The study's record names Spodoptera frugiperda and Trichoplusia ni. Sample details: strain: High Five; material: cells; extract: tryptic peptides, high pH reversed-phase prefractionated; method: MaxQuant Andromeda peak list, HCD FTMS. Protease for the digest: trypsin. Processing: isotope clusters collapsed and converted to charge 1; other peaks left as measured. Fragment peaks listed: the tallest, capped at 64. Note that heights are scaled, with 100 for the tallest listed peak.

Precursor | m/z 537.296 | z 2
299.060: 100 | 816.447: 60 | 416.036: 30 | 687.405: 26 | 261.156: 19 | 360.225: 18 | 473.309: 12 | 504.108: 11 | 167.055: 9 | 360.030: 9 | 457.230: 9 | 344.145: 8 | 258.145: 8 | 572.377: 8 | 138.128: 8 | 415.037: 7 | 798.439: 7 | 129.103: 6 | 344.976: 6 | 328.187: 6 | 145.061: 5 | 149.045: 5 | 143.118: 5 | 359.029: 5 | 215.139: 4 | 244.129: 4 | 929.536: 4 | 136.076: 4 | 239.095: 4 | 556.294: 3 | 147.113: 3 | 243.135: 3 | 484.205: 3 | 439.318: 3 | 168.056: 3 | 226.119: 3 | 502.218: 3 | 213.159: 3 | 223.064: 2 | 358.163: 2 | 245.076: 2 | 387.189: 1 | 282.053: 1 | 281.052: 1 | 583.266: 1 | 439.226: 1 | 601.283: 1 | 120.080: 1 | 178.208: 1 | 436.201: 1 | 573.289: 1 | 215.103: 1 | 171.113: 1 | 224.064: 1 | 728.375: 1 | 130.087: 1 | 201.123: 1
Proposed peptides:
#1 SGIEDVIVNK - confident, 99%
Elemental formula: C46H80N12O17; Monoisotopic mass: 1072.5764 Da; Explained intensity: 51%; Order not shown by the fragments: S1-G2
Fragment matches: 147.113 -> y1+ +K | 261.156 -> y2+ +N | 360.225 -> y3+ +V | 473.309 -> y4+ +I | 572.377 -> y5+ +V | 687.405 -> y6+ +D | 816.447 -> y7+ +E | 929.536 -> y8+ +I | 145.061 -> b2+ +SG | 258.145 -> b3+ +I | 387.189 -> b4+ +E | 502.218 -> b5+ +D | 601.283 -> b6+ +V | 129.103 -> y1-H2O+ | 130.087 -> y1-NH3+ | 244.129 -> y2-NH3+ | 798.439 -> y7-H2O+ | 484.205 -> b5-H2O+ | 573.289 -> a6+ | 143.118 -> GI-CO internal | 171.113 -> GI internal | 213.159 -> VI internal | 215.103 -> DV internal | 215.139 -> IE-CO internal | 243.135 -> IE internal | 245.076 -> ED internal | 328.187 -> DVI internal | 344.145 -> EDV internal | 358.163 -> IED internal | 457.230 -> IEDV internal